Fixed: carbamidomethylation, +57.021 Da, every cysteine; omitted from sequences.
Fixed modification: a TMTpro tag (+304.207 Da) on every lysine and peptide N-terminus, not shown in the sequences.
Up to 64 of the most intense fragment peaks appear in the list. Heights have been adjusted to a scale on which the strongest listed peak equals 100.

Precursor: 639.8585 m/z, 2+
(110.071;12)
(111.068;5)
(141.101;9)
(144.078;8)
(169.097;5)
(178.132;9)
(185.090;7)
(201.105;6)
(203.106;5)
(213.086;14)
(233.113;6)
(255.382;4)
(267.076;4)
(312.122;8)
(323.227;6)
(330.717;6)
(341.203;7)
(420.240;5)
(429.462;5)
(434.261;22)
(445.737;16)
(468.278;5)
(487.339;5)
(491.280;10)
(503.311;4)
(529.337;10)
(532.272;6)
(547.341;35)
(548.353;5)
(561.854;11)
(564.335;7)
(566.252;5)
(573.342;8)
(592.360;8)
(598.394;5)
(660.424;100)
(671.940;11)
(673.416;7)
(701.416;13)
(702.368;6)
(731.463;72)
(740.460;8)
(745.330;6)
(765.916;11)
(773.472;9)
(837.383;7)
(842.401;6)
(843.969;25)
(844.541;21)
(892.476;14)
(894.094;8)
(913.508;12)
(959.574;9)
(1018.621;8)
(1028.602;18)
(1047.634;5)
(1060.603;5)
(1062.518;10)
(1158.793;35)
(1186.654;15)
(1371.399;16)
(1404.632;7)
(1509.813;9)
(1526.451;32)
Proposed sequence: ELLALDSVD, almost certain
Modifications: only the fixed ones | Precursor error: -1.2 ppm | Cleavages seen: 7 of 8 | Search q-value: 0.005 | Protein match: BAG family molecular chaperone regulator 3 (BAG3, O95817) | Residues: 461-469 | Cleavage: one end was not made by the enzyme
Ions assigned: 233.11 -> y2, 434.26 -> b1, 547.34 -> b2, 660.42 -> b3, 731.46 -> b4, 844.54 -> b5, 959.57 -> b6, 1028.60 -> b7-H2O

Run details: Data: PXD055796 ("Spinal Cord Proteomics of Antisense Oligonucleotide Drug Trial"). Source organism: Homo sapiens. Recorded for this sample: run type: fraction series; material: spinal cord tissue; extract: high-pH reversed-phase peptide fraction; fraction: 56. Digestion was done with trypsin. Acquisition details: instrument Orbitrap Astral, fragmentation HCD.